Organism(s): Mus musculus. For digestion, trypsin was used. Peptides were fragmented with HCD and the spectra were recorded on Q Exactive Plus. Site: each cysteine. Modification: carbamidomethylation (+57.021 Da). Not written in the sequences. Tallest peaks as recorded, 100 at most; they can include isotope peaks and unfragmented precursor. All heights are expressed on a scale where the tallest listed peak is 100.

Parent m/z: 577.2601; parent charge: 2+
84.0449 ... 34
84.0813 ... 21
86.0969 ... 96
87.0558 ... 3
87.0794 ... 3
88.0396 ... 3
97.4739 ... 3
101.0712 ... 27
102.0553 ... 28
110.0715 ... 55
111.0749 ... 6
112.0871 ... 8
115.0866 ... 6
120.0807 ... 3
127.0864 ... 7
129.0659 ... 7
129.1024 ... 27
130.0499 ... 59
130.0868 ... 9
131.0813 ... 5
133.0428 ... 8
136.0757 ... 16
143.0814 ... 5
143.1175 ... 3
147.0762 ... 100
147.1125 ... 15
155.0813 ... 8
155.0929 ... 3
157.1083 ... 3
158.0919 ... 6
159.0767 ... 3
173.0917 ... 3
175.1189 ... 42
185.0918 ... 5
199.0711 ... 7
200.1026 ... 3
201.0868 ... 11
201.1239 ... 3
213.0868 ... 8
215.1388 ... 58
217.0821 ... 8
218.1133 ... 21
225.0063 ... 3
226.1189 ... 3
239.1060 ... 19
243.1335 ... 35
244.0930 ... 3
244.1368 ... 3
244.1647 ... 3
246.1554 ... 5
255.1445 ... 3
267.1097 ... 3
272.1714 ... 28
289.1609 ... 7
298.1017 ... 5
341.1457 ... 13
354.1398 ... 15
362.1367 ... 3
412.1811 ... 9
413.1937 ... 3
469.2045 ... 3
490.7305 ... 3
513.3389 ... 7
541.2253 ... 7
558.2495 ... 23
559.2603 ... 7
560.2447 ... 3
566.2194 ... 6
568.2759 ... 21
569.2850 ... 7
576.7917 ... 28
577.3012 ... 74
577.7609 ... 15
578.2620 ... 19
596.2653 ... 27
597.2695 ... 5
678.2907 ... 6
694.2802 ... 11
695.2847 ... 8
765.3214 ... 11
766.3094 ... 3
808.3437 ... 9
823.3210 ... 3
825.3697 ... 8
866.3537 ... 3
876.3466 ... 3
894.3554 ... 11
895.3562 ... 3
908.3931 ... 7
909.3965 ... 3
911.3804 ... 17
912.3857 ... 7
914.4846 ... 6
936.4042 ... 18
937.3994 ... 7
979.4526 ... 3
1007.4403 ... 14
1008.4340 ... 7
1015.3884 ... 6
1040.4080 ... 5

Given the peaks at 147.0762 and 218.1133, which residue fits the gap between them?
The interval measures 71.0371 and matches alanine (A), residue mass 71.0371.

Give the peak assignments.
147.0762,y(1)
218.1133,y(2)
558.2495,y(5)
911.3804,y(8)
243.1335,b(2)
596.2653,b(5)
808.3437,b(7)
936.4042,b(8)
1007.4403,b(9)
129.0659,y(1)-H2O
130.0499,y(1)-NH3
200.1026,y(2)-H2O
201.0868,y(2)-NH3
541.2253,y(5)-NH3
894.3554,y(8)-NH3
215.1388,a(2)
185.0918,internal PD-CO
199.0711,internal ES-H2O
213.0868,internal PD
217.0821,internal ES
244.0930,internal DQ
267.1097,internal EH
341.1457,internal PDQ
354.1398,internal SEH
412.1811,internal PDQA
84.0449,E-H2O immonium
86.0969,L/I immonium
88.0396,D immonium
101.0712,Q immonium
102.0553,E immonium
110.0715,H immonium
111.0749,H immonium 13C
244.1368,b(2) 13C
597.2695,b(5) 13C
895.3562,y(8)-NH3 13C
912.3857,y(8) 13C
937.3994,b(8) 13C

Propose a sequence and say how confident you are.
LESEHPDQAQ, 0.99

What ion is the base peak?
The ion y(1) accounts for m/z 147.0762: the last residue (Q), charge 1+.

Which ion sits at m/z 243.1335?
The ion b(2) gives the peak at m/z 243.1335; it corresponds to the first 2 residues (LE), charge 1+.

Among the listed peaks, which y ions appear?
y1, y2, y5 and y8.